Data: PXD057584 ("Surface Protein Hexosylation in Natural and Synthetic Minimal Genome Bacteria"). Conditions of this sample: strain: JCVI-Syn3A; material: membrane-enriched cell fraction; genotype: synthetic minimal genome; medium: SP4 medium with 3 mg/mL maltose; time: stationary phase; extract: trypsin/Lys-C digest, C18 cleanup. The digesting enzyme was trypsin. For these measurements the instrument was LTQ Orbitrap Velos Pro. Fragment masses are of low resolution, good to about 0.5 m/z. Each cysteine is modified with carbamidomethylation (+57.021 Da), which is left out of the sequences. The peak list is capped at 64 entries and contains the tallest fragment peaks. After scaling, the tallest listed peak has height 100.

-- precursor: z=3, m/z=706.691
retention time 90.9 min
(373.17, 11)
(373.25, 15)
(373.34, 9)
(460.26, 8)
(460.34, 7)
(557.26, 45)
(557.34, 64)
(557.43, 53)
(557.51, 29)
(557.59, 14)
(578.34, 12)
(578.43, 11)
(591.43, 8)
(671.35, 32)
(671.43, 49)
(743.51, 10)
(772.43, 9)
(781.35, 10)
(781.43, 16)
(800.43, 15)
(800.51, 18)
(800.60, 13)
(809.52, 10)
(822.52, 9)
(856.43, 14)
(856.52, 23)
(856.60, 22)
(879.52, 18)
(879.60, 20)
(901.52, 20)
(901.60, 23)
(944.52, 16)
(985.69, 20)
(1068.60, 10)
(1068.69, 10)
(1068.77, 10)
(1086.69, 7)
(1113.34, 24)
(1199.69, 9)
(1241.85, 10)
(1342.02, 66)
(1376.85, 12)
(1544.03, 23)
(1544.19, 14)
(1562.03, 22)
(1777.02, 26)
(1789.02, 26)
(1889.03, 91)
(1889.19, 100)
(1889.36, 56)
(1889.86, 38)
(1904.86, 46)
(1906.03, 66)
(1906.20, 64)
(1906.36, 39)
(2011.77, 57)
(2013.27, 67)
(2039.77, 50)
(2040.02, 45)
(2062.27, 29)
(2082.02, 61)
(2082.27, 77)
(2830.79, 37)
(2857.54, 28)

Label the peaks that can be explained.
y3 (373.25), y4 (460.26), y5 (557.34), y6 (671.43), y7 (800.51), y8 (901.60), y17 (1906.03), b7 (743.51), b8 (856.52), b9 (985.69), b10 (1086.69), b14 (1562.03), b14^2 (781.43), y16-H2O (1789.02), y17-H2O^2 (944.52), b10-H2O (1068.69), b11-H2O (1199.69), b14-H2O^2 (772.43)

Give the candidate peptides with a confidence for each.
VIVATQMLETMTENPSPTR
Probability correct: 99%